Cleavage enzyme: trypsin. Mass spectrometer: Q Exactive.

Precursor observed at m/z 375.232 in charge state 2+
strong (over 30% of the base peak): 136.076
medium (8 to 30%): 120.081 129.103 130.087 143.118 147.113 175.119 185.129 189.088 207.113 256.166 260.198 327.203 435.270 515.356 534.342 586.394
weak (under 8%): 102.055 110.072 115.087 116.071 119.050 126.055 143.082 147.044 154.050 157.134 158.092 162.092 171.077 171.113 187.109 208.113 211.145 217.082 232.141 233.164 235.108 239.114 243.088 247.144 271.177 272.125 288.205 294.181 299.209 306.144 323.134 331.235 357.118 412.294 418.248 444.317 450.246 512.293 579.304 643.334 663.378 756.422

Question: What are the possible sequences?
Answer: YAALAIK, firm

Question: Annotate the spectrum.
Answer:
147.11: y1
260.20: y2
331.24: y3
444.32: y4
515.36: y5
586.39: y6
235.11: b2
306.14: b3
129.10: y1-H2O
130.09: y1-NH3
207.11: a2
115.09: int(AA-CO)
143.08: int(AA)
157.13: int(AL-CO)
185.13: int(AL)
256.17: int(AAL)
327.20: int(AALA)
136.08: imm(Y)

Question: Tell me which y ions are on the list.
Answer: y1, y2, y3, y4, y5 and y6.